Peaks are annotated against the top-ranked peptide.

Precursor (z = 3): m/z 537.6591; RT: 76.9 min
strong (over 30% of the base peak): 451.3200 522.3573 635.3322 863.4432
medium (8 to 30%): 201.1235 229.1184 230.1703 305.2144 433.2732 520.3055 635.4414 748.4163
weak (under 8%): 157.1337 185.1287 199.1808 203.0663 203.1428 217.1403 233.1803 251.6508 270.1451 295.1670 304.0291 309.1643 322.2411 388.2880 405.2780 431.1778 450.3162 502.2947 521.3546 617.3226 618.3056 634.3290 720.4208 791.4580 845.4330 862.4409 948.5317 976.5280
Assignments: 451.3200 -> y1, 522.3573 -> y2, 635.4414 -> y3, 433.2732 -> b1, 520.3055 -> b2, 635.3322 -> b3, 748.4163 -> b4, 863.4432 -> b5, 976.5280 -> b6, 502.2947 -> b2-H2O, 617.3226 -> b3-H2O, 618.3056 -> b3-NH3, 845.4330 -> b5-H2O, 405.2780 -> a1, 720.4208 -> a4, 948.5317 -> a6, 157.1337 -> internal LA-CO, 185.1287 -> internal LA, 201.1235 -> internal DL-CO, 203.0663 -> internal SD, 229.1184 -> internal DL, 431.1778 -> internal SDLD, 305.2144 -> whole tag
First choice: [+304.2071]-QSDLDILAK[+304.2071]
Probability: 99%
Elemental formula: C59[13C]14H125N13[15N]4O22
Monoisotopic mass: 1609.9536 Da
Source protein: Ornithine transcarbamylase, mitochondrial (Otc, P00481)
Location: 145-153
Neutral mass: 1609.955 Da
Order taken from the database: none

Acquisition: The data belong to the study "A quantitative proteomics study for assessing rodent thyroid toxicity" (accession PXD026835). Sampled organism(s): Rattus norvegicus. Digest: trypsin. Fragmentation: HCD; instrument: Q Exactive HF.